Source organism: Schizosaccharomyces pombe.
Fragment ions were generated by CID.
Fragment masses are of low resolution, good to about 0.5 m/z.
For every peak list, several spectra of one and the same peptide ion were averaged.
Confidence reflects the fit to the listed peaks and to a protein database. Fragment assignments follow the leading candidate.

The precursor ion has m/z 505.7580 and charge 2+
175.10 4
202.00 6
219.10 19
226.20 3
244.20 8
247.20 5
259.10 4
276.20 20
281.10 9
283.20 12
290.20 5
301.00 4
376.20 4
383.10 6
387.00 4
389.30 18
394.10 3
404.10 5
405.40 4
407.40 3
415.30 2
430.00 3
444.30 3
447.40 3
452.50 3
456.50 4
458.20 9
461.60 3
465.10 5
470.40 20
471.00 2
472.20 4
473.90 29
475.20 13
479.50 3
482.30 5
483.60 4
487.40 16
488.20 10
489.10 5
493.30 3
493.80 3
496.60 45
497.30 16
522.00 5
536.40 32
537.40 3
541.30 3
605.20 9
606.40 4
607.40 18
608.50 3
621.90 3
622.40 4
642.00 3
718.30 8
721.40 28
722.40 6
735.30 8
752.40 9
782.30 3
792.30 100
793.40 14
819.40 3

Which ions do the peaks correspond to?
y1 at 175.10 | b2 at 219.10 | y2 at 276.20 | b3 at 290.20 | a4 at 376.20 | y3 at 389.30 | b4 at 404.10 | b5-NH3 at 458.20 | y8(2+) at 470.40 | b5 at 475.20 | prec-H2O(2+) at 496.60 | y4 at 536.40 | y4+i at 537.40 | b6-NH3 at 605.20 | y5 at 607.40 | y5+i at 608.50 | b6 at 622.40 | b7-NH3 at 718.30 | y6 at 721.40 | y6+i at 722.40 | b7 at 735.30 | y7 at 792.30 | y7+i at 793.40 | b8-NH3 at 819.40

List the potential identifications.
AM(ox)ANAFITR
Est. probability: 0.99

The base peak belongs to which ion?
Ion y7 is the peak at m/z 792.30: the last 7 residues (ANAFITR), charge 1+.

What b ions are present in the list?
b2, b3, b4, b5, b6 and b7.

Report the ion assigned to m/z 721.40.
m/z 721.40 is due to y6, that is, the last 6 residues (NAFITR), charge 1+.